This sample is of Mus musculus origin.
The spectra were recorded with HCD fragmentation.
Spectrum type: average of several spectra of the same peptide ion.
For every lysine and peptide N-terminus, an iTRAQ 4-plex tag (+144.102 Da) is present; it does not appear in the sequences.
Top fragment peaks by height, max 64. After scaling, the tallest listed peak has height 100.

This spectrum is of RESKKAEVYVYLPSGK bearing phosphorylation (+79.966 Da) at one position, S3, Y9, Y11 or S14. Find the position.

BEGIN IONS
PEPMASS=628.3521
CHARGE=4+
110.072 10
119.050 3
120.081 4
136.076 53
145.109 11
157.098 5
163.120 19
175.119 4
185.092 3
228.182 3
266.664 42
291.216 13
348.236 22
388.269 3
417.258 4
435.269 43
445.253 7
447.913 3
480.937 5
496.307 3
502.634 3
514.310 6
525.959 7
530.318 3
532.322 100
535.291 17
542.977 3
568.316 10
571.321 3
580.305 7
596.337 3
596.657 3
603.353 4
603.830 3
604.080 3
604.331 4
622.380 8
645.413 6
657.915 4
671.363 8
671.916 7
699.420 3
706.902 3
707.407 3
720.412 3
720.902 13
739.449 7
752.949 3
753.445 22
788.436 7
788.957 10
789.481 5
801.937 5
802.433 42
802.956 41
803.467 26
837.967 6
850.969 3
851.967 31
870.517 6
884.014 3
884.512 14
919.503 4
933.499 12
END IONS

When tested against b8+++ at 480.937, b7++ at 671.363 and b8++ at 720.902, the placement at S3 holds and the placement at Y9 does not. Compatible with b9+++ at 535.291, b9++ at 802.433 and b10++ at 851.967: S3. Not compatible: Y11. Ion evidence (y3 at 435.269, y4 at 532.322 and b9++ at 802.433) fits S3, not S14. RES[Phospho]KKAEVYVYLPSGK, with S3 as the site.

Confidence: 99%
Fragment assignments: 136.08: imm Y | 145.11: cleaved tag | 157.10: internal-PS-CO | 185.09: internal-PS | 266.66: y4++ | 291.22: y1 | 348.24: y2 | 417.26: y3-H2O | 435.27: y3 | 447.91: b7+++ | 480.94: b8+++ | 514.31: y4-H2O | 532.32: y4 | 535.29: b9+++ | 568.32: b10+++ | 571.32: b5++ | 622.38: b7-H3PO4++ | 671.36: b7++ | 671.92: b8-H3PO4++ | 720.90: b8++ | 753.45: b9-H3PO4++ | 802.43: b9++ | 851.97: b10++ | 884.51: b11-H3PO4++ | 933.50: b11++